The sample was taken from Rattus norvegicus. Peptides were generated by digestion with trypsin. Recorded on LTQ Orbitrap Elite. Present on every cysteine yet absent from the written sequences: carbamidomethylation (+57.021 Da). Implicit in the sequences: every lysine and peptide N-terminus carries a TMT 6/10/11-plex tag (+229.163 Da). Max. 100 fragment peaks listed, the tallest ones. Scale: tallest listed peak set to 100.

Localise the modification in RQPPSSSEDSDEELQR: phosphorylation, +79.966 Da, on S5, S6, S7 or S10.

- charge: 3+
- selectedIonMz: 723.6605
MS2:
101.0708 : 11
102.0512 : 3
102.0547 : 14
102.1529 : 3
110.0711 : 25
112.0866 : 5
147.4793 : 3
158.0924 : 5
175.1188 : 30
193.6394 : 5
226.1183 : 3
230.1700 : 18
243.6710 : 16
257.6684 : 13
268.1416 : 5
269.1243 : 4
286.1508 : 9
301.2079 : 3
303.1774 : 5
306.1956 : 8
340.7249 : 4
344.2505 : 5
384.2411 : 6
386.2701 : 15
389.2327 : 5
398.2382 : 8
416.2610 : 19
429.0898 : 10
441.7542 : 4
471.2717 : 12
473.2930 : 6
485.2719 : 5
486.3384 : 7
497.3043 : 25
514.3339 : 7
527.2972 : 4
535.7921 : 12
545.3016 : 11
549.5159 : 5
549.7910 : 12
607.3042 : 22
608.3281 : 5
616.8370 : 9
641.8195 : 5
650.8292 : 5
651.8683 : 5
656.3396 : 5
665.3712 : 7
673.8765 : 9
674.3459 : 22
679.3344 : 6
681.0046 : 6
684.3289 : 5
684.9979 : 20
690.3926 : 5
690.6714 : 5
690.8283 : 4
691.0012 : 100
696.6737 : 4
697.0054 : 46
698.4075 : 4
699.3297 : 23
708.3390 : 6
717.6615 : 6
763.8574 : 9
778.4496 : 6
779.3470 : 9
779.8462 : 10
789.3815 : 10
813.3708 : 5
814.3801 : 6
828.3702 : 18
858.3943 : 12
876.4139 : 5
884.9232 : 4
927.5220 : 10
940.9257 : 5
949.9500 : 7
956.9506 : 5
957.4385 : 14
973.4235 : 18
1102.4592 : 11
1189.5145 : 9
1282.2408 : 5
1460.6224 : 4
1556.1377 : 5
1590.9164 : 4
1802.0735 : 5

The modification is placed on S10, which gives RQPPSSSEDS[+79.9663]DEELQR. On the basis of b7++ at 485.2719, b8++ at 549.7910 and b9++ at 607.3042, the site that fits is S10, not S7. It is S10, and not S6, that fits b7++ at 485.2719, b8++ at 549.7910 and b9++ at 607.3042. The ions b5++ at 398.2382, b8++ at 549.7910 and b9++ at 607.3042 fit S10 and not S5.

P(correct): 0.99
Labelled peaks: p-H3PO4+++ = 691.0012; y1+ = 175.1188; b2-NH3+ = 497.3043; b11-H3PO4++ = 699.3297; b9++ = 607.3042; y5+ = 674.3459; y3+ = 416.2610; tag ion = 230.1700; y8-H3PO4+ = 973.4235; b13-H3PO4++ = 828.3702; b1+ = 386.2701; immonium E = 102.0547; b2++ = 257.6684; b8++ = 549.7910; y7-H3PO4+ = 858.3943; y4+ = 545.3016; y9-H3PO4+ = 1102.4592; immonium Q = 101.0708; y6+ = 789.3815; b12-H3PO4++ = 763.8574; y2-NH3+ = 286.1508; b3++ = 306.1956; b5++ = 398.2382; b2+ = 514.3339; a2+ = 486.3384; p-H2O+++ = 717.6615; b5-NH3+ = 778.4496; b10-H3PO4++ = 641.8195; immonium R-NH3 = 112.0866; b7++ = 485.2719; y5-H2O+ = 656.3396; b1++ = 193.6394; y1-NH3+ = 158.0924; y2+ = 303.1774; b5-H2O++ = 389.2327; b6++ = 441.7542; y4-H2O+ = 527.2972; b14-H3PO4++ = 884.9232; y13-H3PO4+ = 1460.6224; internal QP = 226.1183